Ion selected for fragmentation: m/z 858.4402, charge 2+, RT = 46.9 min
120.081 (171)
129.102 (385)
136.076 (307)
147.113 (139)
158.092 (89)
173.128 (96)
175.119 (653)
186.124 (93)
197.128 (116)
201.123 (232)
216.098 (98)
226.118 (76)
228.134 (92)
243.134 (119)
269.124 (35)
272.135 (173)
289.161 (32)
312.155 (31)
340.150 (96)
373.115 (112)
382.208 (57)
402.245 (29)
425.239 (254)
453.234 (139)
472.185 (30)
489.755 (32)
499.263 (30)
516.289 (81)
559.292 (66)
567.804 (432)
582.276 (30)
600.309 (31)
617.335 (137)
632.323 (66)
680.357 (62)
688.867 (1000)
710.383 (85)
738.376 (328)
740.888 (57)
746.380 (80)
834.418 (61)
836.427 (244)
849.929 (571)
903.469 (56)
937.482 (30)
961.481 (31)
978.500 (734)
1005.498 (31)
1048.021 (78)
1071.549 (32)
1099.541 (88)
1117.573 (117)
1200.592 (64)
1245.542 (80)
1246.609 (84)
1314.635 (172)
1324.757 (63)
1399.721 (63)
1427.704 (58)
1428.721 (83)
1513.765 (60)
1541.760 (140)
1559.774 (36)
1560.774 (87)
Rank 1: [-17.0265]-QLDIERPTYTNLNR
Conf.: 0.99
Other contenders: none in contention
Formula: C74H118N22O25
Mass error: +1.2 ppm
Share of listed intensity explained: 75%
Backbone bonds with an ion: 10 of 13
Order not shown by the fragments: Q1-L2, P7-Y9
Fragment matches:
* 136.076 = imm. Y
* 158.092 = y1-NH3
* 175.119 = y1
* 197.128 = a2
* 216.098 = internal TN
* 228.134 = internal NL
* 243.134 = internal IE
* 272.135 = y2-NH3
* 289.161 = y2
* 312.155 = a3
* 340.150 = b3
* 402.245 = y3
* 425.239 = a4
* 453.234 = b4
* 489.755 = y8^2
* 499.263 = y4-NH3
* 516.289 = y4
* 559.292 = y9-NH3^2
* 567.804 = y9^2
* 582.276 = b5
* 600.309 = y5-NH3
* 617.335 = y5
* 632.323 = y10^2
* 680.357 = y11-NH3^2
* 688.867 = y11^2
* 710.383 = a6
* 738.376 = b6
* 746.380 = y12^2
* 849.929 = precursor-NH3^2
* 961.481 = y8-NH3
* 978.500 = y8
* 1071.549 = a9
* 1099.541 = b9
* 1117.573 = y9-NH3
* 1200.592 = b10
* 1246.609 = y10-NH3
* 1314.635 = b11
* 1399.721 = a12
* 1427.704 = b12
* 1513.765 = a13
* 1541.760 = b13

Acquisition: The proteins had been digested by trypsin. Instrument used: Q Exactive HF.